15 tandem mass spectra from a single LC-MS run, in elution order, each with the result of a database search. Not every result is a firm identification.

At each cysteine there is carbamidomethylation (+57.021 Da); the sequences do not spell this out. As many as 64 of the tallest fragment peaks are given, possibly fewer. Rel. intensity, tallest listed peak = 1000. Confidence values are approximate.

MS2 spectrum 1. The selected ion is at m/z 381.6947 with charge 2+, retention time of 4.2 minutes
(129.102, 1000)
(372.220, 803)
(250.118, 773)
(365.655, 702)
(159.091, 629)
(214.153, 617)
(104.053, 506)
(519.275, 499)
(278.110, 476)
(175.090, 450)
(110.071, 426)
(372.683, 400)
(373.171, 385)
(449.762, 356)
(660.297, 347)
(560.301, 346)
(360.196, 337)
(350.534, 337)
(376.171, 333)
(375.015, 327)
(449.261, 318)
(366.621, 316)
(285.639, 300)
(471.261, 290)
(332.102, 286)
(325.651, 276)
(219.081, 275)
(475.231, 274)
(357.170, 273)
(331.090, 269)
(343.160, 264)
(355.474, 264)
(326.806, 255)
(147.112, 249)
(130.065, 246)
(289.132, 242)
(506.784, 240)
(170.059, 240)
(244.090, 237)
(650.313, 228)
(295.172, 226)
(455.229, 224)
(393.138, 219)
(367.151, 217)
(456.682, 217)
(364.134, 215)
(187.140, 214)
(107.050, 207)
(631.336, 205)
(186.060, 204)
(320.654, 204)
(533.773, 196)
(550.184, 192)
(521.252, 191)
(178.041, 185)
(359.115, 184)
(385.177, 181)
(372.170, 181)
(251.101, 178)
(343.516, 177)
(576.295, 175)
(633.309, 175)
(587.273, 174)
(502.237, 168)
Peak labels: y1 +K 147.112; y3 +PQ 372.220; y5 +TS 560.301; y6 +A 631.336; y1-H2O 129.102; a2 175.090; precursor-H2O++ 372.683; M immonium 104.053
Plausible peptides:
1. MATSPQK: 60%

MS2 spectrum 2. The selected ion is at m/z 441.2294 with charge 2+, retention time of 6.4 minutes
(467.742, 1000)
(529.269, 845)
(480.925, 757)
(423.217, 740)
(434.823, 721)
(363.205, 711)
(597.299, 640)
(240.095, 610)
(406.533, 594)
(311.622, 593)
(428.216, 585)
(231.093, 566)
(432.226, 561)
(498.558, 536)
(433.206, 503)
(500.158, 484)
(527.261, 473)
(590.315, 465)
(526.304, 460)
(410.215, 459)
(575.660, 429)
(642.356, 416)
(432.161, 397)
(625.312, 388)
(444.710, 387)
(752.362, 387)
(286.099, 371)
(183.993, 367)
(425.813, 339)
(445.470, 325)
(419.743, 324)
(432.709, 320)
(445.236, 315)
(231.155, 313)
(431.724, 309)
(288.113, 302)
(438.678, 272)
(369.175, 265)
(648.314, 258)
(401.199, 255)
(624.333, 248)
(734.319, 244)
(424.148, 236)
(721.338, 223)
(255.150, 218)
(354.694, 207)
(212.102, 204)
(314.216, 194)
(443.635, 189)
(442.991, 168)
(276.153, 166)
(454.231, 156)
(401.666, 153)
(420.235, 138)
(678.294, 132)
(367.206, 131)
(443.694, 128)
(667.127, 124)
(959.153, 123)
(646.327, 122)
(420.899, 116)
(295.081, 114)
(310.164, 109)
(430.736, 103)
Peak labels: y5 529.269; y6 +L 642.356; b2 +(pyro)-QQ 240.095; b4 +LT 454.231; b6 +GH 648.314; y4-H2O 410.215; a2 212.102; precursor-H2O++ 432.226; precursor-NH3++ 432.709
Plausible peptides:
1. (pyro)-QQLTGHSK: 98%
Calculated mass: 880.4403 Da
Bonds covered: 4 of 7
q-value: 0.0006
From protein: Talin-1 (TLN1, Q9Y490)

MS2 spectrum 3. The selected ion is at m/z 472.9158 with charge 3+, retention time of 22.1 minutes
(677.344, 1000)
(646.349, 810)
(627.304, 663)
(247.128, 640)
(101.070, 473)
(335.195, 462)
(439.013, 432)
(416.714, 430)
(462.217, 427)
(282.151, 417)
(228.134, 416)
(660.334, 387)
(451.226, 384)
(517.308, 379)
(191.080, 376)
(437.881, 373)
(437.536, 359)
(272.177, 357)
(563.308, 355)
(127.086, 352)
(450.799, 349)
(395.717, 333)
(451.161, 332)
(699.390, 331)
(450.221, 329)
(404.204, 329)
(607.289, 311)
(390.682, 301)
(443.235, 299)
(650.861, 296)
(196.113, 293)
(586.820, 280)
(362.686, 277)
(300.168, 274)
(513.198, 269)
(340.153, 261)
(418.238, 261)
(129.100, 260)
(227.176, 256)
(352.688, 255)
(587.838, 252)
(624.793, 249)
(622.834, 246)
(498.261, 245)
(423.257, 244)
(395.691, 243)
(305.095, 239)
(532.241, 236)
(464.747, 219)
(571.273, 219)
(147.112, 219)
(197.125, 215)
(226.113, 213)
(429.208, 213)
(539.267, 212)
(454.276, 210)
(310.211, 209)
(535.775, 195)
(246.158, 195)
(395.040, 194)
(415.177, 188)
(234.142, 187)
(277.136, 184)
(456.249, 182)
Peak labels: y1 +K 147.112; y2 +S 234.142; y3 +T 335.195; y4 +D 450.221; y5 +L 563.308; y5++ 282.151; y6 +N 677.344; y7++ +L 395.717; b7 627.304; y12-H2O++ 622.834; b5-H2O 451.226; a2 127.086; Q immonium 101.070
Plausible peptides:
1. GPQVSSALNLDTSK: 99%
Calculated mass: 1415.7256 Da
Bonds covered: 7 of 13
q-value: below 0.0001
From protein: Neuroblast differentiation-associated protein AHNAK (AHNAK, Q09666)
Likely also present: LWEVATAR/2 at m/z 473.26, with b2 300.168; y4 418.238; b3 429.208; y5 517.308; y6 646.349

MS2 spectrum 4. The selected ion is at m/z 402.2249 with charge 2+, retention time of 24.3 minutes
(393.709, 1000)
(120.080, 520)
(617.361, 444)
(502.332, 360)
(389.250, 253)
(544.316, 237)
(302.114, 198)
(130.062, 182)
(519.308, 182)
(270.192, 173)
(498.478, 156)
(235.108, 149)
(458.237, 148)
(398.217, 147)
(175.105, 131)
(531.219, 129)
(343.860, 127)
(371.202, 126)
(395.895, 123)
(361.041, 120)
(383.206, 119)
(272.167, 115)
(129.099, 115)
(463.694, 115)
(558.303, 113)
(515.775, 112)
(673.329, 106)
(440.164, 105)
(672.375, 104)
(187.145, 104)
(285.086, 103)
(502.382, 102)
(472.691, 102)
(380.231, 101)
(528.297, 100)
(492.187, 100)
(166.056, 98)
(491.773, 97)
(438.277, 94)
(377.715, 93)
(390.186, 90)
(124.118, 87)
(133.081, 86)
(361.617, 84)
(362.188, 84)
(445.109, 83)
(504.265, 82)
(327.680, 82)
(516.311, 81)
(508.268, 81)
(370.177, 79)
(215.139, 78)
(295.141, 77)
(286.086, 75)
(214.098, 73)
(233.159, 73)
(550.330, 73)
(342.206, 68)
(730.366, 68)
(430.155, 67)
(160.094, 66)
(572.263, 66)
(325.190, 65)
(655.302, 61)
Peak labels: y3 +TIR 389.250; y4 +L 502.332; b3 +M(ox)GP 302.114; y2-H2O 270.192; precursor-NH3++ 393.709
Plausible peptides:
1. M(ox)GPLTIR: 75%

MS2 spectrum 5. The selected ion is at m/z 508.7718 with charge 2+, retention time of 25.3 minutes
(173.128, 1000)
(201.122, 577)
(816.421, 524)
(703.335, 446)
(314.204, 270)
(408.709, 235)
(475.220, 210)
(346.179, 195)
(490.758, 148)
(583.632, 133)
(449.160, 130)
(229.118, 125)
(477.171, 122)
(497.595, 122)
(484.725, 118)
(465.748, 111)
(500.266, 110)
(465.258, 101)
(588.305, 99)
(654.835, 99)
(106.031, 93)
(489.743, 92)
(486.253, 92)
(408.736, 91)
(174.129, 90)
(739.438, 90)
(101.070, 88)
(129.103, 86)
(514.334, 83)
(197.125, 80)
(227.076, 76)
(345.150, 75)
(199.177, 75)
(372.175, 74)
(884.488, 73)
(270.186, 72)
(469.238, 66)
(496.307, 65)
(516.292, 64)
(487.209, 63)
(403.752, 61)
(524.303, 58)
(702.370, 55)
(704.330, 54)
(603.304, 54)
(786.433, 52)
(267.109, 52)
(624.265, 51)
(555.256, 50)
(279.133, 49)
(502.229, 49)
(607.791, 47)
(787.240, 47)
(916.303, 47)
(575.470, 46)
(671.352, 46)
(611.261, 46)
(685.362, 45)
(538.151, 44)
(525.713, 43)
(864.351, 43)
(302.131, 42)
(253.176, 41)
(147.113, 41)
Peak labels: y3 +NGR 346.179; y4 +E 475.220; y5 +L 588.305; y6 +D 703.335; y7 +L 816.421; y7++ 408.709; y8++ +L 465.258; b2 +SL 201.122; b3 +L 314.204; b6 +DLE 671.352; b5-H2O 524.303; a2 173.128; precursor-NH3++ 500.266; internal LD 229.118; a2 iso1 174.129
Plausible peptides:
1. SLLDLENGR: 99%
Calculated mass: 1015.5298 Da
Bonds covered: 6 of 8
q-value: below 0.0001
From protein: Periplakin (PPL, O60437)

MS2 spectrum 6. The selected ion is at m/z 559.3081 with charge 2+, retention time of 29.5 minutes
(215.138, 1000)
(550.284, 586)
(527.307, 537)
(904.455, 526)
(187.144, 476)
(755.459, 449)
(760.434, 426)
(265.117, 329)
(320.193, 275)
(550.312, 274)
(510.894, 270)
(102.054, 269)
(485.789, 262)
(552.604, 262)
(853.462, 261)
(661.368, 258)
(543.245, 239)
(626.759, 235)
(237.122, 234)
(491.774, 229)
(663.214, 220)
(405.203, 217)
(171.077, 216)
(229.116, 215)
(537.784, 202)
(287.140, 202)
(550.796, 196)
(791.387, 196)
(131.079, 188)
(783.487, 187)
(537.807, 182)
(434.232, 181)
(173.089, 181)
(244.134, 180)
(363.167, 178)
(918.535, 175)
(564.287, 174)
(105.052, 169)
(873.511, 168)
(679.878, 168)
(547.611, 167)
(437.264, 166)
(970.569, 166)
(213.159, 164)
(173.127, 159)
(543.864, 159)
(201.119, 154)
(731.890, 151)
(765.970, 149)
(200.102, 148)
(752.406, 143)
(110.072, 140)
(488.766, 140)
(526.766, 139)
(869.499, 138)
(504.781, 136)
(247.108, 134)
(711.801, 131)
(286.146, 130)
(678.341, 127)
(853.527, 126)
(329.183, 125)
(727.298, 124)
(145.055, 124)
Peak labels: y3 +TWK 434.232; y6 +GLG 661.368; y7 +V 760.434; y8 +I 873.511; y8++ 437.264; y9 +P 970.569; y9++ 485.789; precursor-CH4SO++ 527.307; precursor-H2O++ 550.312; precursor-NH3++ 550.796
Plausible peptides:
1. M(ox)PIVGLGTWK: 90%
Calculated mass: 1116.6002 Da
Bonds covered: 5 of 9
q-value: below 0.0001
From protein: Aldo-keto reductase family 1 member B10 (AKR1B10, O60218)

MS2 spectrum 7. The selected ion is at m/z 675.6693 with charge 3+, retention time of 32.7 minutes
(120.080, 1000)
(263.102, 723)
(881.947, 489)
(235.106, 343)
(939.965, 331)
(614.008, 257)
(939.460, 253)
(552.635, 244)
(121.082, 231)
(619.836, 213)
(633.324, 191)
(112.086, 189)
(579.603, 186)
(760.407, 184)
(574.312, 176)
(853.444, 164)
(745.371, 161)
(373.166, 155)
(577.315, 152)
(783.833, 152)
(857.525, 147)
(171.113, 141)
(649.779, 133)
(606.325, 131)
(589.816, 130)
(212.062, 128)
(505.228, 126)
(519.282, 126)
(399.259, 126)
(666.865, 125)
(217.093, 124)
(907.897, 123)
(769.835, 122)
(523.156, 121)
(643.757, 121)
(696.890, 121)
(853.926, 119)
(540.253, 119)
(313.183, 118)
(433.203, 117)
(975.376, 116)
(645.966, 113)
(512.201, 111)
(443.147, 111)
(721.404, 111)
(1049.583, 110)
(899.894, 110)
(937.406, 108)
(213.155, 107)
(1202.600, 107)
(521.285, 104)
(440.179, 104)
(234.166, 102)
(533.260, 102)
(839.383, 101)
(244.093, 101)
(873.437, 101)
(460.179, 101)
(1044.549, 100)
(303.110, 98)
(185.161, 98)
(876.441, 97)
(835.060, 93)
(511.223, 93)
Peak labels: y9++ 533.260; y10++ +I 589.816; y13++ +EVL 760.407; y15++ +GE 853.444; y16++ +G 881.947; y17++ +D 939.460; b2 +FD 263.102; b17++ 939.965; y16-NH3++ 873.437; a2 235.106; internal GGE 244.093; R-NH3 immonium 112.086; F immonium 120.080; F immonium iso1 121.082
Plausible peptides:
1. FDGGEEVLISGEFNDLRK: 90%
Calculated mass: 2023.9851 Da
Bonds covered: 7 of 17
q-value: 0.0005
From protein: 2,4-dienoyl-CoA reductase [(3E)-enoyl-CoA-producing], mitochondrial (DECR1, Q16698)

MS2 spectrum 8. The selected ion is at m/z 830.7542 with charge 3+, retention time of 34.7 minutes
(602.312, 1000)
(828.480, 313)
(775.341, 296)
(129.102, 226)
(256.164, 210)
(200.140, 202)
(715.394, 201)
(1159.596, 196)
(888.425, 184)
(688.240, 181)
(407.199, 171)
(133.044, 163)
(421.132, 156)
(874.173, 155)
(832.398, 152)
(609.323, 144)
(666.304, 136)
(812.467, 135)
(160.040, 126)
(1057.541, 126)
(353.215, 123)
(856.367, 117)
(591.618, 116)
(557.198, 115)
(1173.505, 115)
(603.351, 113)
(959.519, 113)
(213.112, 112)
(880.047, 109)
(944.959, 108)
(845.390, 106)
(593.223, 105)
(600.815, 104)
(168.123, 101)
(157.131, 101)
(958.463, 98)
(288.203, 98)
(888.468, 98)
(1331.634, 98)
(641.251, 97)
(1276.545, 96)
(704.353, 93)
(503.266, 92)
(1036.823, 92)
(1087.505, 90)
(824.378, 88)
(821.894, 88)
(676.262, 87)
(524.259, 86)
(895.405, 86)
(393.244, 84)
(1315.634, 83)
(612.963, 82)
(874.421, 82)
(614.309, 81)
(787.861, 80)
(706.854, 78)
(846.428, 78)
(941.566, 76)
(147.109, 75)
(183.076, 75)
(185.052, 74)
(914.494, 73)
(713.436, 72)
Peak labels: y6 602.312; y7 +I 715.394; y8 +L 828.480; y9 +I 941.566; y12 +DCD 1331.634; b2 +AK 200.140; b8 846.428; b9 +L 959.519; b11 +EA 1159.596; b14++ +DCD 775.341; b16++ +IL 888.425; b17++ +I 944.959; y1-H2O 129.102; internal IPAA 353.215; C(cam) immonium 133.044
Plausible peptides:
1. AKPYEGSILEADCDILIPAASEK: 90%
Calculated mass: 2489.2360 Da
Bonds covered: 8 of 22
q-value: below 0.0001
From protein: Glutamate dehydrogenase 1, mitochondrial (GLUD1, P00367)

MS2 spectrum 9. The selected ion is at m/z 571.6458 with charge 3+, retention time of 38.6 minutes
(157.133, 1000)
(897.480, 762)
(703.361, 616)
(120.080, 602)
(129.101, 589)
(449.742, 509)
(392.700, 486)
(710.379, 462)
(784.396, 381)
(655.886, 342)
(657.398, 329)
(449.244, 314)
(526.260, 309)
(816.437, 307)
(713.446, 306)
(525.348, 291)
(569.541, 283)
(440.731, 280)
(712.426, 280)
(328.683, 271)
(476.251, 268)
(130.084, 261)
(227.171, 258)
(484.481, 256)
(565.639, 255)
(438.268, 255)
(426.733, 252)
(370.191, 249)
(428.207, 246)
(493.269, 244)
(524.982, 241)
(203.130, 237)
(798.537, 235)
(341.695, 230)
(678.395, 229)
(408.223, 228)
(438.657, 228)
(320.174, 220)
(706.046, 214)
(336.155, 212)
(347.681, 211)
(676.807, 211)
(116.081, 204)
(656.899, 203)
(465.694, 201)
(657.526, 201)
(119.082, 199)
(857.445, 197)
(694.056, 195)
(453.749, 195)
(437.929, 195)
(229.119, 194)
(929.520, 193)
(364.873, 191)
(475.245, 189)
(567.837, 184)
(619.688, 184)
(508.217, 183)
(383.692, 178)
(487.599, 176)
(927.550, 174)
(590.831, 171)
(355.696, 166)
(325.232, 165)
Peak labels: y4 475.245; y6 +DL 703.361; y7 +L 816.437; y8 +L 929.520; b6 784.396; b6++ 392.700; b7 +L 897.480; b7++ 449.244; y1-H2O 129.101; y1-NH3 130.084; y4-H2O++ 229.119; b6-H2O++ 383.692; b7-NH3++ 440.731; b12-H2O++ 710.379; precursor-H2O+++ 565.639
Plausible peptides:
1. YEHLLQLLDLAQEK: 90%
Calculated mass: 1711.9145 Da
Bonds covered: 4 of 13
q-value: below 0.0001
From protein: Periplakin (PPL, O60437)

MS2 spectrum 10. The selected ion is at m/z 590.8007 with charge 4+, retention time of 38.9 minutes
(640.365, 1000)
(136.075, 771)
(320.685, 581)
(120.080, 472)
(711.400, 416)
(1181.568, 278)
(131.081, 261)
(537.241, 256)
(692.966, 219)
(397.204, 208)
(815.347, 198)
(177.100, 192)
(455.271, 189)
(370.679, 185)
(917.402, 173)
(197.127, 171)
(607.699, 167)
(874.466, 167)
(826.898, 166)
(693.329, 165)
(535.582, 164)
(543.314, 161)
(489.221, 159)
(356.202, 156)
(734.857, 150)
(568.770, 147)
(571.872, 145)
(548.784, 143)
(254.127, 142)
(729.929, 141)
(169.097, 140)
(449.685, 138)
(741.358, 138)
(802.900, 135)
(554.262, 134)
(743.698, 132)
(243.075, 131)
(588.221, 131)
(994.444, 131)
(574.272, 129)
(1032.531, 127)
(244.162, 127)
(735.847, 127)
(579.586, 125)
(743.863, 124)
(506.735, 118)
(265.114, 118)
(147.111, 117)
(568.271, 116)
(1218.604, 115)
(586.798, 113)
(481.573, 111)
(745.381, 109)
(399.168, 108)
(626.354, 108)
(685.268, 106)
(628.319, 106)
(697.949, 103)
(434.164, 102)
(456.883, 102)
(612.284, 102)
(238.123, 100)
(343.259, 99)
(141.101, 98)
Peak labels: y1 +K 147.111; y2 +P 244.162; y5 +AEV 543.314; y6 +P 640.365; y6++ 320.685; y7 +A 711.400; y7++ 356.202; y8 +Y 874.466; y10 +GT 1032.531; b5 537.241; b7 +FM 815.347; b11 1181.568; b13++ +FG 693.329; b14++ +T 743.863; y12-H2O 1218.604; b7-H2O++ 399.168; b9-NH3 994.444; b10-NH3++ 554.262; b14-H2O++ 734.857; internal AP-CO 141.101; internal AP 169.097; internal PV 197.127; internal PAEV 397.204; F immonium 120.080; Y immonium 136.075
Plausible peptides:
1. LNDGHFMPVLGFGTYAPAEVPK: 99%
Calculated mass: 2359.1671 Da
Bonds covered: 11 of 21
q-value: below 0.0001

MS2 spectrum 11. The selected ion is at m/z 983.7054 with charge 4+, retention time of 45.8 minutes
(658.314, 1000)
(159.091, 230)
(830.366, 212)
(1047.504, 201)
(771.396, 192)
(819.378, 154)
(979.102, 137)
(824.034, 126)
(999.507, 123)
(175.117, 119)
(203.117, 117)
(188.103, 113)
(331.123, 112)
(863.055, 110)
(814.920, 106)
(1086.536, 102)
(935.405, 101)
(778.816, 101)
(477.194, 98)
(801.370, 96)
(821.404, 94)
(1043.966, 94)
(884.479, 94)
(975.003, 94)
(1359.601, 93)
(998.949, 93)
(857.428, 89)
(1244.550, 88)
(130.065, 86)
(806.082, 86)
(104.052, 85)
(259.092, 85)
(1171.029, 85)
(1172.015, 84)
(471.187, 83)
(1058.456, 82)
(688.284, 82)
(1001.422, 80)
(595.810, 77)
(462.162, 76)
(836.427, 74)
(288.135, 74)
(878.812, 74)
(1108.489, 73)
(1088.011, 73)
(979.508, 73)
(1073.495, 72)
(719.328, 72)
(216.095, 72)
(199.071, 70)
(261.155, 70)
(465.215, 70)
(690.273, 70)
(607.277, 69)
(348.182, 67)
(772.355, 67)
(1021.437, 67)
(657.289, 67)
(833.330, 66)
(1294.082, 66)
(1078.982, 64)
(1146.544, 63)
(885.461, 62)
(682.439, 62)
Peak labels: y1 +R 175.117; y5 658.314; y6 +I 771.396; y7 +L 884.479; y8 +D 999.507; y9 +S 1086.536; b4 477.194; b7 +TQI 819.378; b9 +DI 1047.504; b24++ 1244.550; b25++ +V 1294.082; b26++ +M 1359.601; y18-NH3++ 1088.011; b6-H2O 688.284; b7-H2O 801.370; b21-H2O++ 1021.437; b23-H2O++ 1171.029; internal QS-CO 188.103; internal QS 216.095; internal EE 259.092; internal QSD 331.123; internal MQSD 462.162; M immonium 104.052; W immonium 159.091
Plausible peptides:
1. AFEETQIDIPGGGSHGGSTMSLWEVMQSDLIPEEQR: 90%
Calculated mass: 3930.8040 Da
Bonds covered: 12 of 35
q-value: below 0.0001
From protein: Plectin (PLEC, Q15149)

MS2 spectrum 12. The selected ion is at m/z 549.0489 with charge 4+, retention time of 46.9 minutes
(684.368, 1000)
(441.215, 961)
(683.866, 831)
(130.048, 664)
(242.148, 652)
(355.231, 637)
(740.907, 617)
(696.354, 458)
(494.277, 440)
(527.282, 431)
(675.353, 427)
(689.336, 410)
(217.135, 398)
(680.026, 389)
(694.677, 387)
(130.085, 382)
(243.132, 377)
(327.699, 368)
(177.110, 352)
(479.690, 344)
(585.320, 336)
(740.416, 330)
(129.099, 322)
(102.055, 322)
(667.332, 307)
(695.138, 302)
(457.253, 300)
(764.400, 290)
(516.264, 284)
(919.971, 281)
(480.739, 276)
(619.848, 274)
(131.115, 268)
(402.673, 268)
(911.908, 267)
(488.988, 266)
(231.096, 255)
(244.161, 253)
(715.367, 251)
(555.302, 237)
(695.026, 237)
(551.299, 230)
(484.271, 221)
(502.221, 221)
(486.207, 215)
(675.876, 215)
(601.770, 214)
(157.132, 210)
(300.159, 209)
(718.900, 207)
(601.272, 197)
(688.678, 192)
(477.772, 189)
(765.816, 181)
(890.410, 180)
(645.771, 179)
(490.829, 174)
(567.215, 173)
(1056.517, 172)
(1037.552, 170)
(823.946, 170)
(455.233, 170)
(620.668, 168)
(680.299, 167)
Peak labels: y3 +FM(ox)K 441.215; y8++ 527.282; y11++ +EAL 683.866; y12++ +I 740.416; y15++ +ETE 919.971; b2 +LQ 242.148; b3 +L 355.231; b4 +E 484.271; b5 +T 585.320; y1-NH3 130.085; y11-NH3++ 675.353; b6-H2O 696.354; E immonium 102.055; y11++ iso1 684.368
Plausible peptides:
1. LQLETEIEALKEELLFM(ox)K: 90%
Calculated mass: 2192.1650 Da
Bonds covered: 8 of 17
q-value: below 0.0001
From protein: Keratin, type I cytoskeletal 18 (KRT18, P05783)

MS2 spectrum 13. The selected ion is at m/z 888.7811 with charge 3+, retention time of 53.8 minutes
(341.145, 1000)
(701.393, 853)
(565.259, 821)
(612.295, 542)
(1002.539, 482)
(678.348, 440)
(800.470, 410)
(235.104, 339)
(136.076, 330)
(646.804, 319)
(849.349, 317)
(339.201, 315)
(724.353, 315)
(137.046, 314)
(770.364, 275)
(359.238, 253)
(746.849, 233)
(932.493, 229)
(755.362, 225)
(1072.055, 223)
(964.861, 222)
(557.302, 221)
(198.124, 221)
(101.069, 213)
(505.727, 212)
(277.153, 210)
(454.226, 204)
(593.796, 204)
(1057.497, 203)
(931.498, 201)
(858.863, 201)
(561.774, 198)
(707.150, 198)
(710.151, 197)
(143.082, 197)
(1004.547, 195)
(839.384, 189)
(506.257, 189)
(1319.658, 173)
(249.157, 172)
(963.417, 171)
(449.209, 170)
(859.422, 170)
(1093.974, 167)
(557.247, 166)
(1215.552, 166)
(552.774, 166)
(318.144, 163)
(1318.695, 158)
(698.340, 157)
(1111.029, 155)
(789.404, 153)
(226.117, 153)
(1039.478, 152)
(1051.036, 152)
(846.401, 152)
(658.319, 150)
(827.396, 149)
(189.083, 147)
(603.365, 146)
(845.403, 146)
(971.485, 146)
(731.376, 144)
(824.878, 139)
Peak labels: y3 +ALR 359.238; y6 +DNL 701.393; y7 +V 800.470; y8 +M 931.498; y9 +A 1002.539; y12 +TSQ 1318.695; b5 565.259; b6 +L 678.348; y14-NH3++ 789.404; b11-H2O 1215.552; internal LPQ 339.201; internal PQD 341.145; internal LPQD 454.226; internal PQDLGT 612.295; Y immonium 136.076
Plausible peptides:
1. (pyro)-QLPQDLGTAYYLTSQAMVDNLALR: 90%
Calculated mass: 2663.3265 Da
Bonds covered: 8 of 23
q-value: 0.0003
From protein: Enoyl-CoA hydratase domain-containing protein 3, mitochondrial (ECHDC3, Q96DC8)

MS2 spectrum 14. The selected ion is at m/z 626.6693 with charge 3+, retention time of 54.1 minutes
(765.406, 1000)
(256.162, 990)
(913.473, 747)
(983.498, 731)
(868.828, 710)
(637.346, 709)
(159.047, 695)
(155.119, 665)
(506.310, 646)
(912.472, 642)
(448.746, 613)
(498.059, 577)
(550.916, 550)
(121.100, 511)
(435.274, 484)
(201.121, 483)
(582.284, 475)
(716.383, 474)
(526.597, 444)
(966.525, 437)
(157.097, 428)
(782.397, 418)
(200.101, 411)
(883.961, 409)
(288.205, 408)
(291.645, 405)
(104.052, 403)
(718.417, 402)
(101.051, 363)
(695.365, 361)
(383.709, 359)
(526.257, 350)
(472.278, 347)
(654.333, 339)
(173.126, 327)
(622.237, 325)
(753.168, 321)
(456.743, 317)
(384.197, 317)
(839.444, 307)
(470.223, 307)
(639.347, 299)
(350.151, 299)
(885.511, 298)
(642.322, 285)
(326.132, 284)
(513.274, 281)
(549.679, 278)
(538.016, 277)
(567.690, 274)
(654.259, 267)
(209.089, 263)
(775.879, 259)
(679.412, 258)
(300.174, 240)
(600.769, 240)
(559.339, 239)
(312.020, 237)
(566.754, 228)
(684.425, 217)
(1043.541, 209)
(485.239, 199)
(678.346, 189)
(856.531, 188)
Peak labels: y2 +LR 288.205; y3 +F 435.274; y4 +A 506.310; y5 +M 637.346; y6 +Q 765.406; y7 +F 912.472; y7++ 456.743; y8 +A 983.498; y15++ 839.444; b2 +LS 201.121; b8 782.397; b10 +LA 966.525; a2 173.126; internal MAF 350.151; internal PDAVAQ 582.284; M immonium 104.052; y7 iso1 913.473
Plausible peptides:
1. LSPDAVAQLAFQMAFLR: 99%
Calculated mass: 1876.9869 Da
Bonds covered: 9 of 16
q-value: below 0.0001
From protein: Carnitine O-palmitoyltransferase 2, mitochondrial (CPT2, P23786)

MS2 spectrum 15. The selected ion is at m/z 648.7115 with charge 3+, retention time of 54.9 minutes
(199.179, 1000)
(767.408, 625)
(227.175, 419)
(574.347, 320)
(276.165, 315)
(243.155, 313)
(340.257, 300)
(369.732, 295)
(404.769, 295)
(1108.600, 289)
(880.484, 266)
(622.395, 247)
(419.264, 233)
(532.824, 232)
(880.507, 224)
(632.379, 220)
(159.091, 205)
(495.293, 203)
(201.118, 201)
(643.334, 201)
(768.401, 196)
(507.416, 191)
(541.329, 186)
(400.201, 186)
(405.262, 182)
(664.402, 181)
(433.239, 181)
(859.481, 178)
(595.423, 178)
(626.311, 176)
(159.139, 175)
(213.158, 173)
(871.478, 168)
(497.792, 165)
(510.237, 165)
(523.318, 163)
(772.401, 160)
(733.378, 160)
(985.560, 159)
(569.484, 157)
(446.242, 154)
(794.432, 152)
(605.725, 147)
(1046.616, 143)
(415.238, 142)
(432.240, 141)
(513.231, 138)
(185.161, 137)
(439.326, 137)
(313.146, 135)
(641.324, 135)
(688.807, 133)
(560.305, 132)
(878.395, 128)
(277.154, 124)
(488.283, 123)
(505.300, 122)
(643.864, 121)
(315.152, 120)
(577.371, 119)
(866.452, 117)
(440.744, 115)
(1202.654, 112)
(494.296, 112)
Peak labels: y6 767.408; y7 +L 880.484; y7++ 440.744; y9 +DI 1108.600; y15++ 859.481; b2 +LL 227.175; b3 +I 340.257; b4 +V 439.326; y7-NH3++ 432.240; y8-H2O++ 488.283; y11-H2O++ 643.864; y14-NH3++ 794.432; b6-H2O 622.395; b10-H2O 1046.616; a2 199.179; W immonium 159.091
Plausible peptides:
1. LLIVSNPVDILTYVAWK: 85%
Calculated mass: 1943.1132 Da
Bonds covered: 6 of 16

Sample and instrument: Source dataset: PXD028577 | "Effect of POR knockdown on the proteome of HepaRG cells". Organism(s): Homo sapiens. Recorded for this sample: strain: HepaRG; material: differentiated HepaRG cells. The digestion used trypsin. Acquired on 6550 iFunnel Q-TOF LC/MS.